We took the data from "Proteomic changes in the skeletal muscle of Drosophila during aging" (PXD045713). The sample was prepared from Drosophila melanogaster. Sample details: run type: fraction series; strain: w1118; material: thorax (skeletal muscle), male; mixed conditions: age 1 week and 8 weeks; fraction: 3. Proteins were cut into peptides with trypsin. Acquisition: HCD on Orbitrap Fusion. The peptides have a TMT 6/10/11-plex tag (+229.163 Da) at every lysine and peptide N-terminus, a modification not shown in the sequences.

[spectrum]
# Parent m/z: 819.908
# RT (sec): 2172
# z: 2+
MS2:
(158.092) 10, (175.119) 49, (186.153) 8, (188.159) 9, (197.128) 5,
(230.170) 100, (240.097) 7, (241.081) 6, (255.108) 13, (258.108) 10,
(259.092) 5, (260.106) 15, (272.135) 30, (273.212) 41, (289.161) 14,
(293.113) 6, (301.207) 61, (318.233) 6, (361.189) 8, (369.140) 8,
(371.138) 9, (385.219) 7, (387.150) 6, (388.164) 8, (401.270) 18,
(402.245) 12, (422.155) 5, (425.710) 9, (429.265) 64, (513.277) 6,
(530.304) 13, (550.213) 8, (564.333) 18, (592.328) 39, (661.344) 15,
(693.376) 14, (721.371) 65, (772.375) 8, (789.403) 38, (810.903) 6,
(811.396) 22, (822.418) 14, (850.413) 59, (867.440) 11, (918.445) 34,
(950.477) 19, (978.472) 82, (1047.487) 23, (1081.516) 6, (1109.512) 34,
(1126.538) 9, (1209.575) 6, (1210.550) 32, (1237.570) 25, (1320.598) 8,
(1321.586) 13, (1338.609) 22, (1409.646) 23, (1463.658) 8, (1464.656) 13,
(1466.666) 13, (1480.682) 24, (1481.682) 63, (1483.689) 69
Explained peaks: y1 175.119, y2 289.161, y3 402.245, y4 530.304, y5 661.344, y6 789.403, y7 918.445, y8 1047.487, y9 1210.550, y10 1338.609, b1 301.207, b2 429.265, b3 592.328, b4 721.371, b5 850.413, b6 978.472, b7 1109.512, b8 1237.570, y1-NH3 158.092, y2-NH3 272.135, y3-NH3 385.219, y4-NH3 513.277, y6-NH3 772.375, y10-H2O 1320.598, y10-NH3 1321.586, a1 273.212, a2 401.270, a3 564.333, a4 693.376, a5 822.418, a6 950.477, a7 1081.516, a8 1209.575, prec-H2O++ 810.903, prec-NH3++ 811.396, internal-EQ-H2O 240.097, internal-EE-H2O 241.081, internal-EQ 258.108, internal-EE 259.092, internal-QM 260.106, internal-YE 293.113, internal-EEQ-H2O 369.140, internal-EEQ 387.150, internal-QMQ 388.164, internal-YEE 422.155, internal-QYEE 550.213, whole tag 230.170
Leading candidate: AQYEEQMQINR - 99%
Theoretical neutral mass: 1637.8034 Da; Cleavages seen: 10 of 10; Order not shown by the fragments: none